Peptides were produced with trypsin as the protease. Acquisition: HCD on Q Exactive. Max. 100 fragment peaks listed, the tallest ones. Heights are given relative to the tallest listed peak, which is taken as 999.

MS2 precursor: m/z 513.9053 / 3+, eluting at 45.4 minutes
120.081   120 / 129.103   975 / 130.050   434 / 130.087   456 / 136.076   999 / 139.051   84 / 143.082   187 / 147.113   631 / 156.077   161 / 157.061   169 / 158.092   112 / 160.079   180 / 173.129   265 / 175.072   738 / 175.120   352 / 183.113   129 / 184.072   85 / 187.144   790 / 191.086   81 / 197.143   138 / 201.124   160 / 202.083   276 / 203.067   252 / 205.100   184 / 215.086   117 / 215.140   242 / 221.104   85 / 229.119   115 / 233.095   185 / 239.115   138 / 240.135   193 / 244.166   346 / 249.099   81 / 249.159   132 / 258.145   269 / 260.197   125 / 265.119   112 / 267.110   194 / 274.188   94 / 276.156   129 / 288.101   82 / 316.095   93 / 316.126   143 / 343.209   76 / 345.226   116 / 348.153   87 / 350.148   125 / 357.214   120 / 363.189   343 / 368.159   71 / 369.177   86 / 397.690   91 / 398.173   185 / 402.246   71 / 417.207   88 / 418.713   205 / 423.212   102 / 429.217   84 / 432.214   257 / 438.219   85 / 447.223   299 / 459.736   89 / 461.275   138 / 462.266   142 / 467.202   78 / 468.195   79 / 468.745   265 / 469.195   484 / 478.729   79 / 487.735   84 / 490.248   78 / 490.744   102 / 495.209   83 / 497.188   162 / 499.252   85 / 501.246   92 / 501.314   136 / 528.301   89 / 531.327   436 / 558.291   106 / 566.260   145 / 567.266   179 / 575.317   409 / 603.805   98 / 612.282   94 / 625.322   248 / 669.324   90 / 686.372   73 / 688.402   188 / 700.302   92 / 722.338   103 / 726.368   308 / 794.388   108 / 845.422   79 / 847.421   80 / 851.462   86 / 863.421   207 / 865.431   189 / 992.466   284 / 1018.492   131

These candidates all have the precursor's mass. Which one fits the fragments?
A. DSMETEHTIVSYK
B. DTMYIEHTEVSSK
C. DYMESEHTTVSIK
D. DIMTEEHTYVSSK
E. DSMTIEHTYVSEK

Choice E (DSMTIEHTYVSEK). b and y ions matched to peaks: 4 for A, 1 for B, 3 for C, 2 for D and 11 for E.

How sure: 0.99
Ions assigned:
m/z 147.113: y_1
m/z 276.156: y_2
m/z 363.189: y_3
m/z 625.322: y_5
m/z 726.368: y_6
m/z 863.421: y_7
m/z 432.214: y_7^2
m/z 992.466: y_8
m/z 603.805: y_10^2
m/z 669.324: y_11^2
m/z 203.067: b_2
m/z 129.103: y_1-18
m/z 130.087: y_1-17
m/z 258.145: y_2-18
m/z 845.422: y_7-18
m/z 423.212: y_7-18^2
m/z 487.735: y_8-18^2
m/z 316.095: b_3-18
m/z 175.072: a_2
m/z 350.148: int. EHT-18
m/z 368.159: int. EHT
m/z 501.246: int. HTYV
m/z 136.076: imm(Y)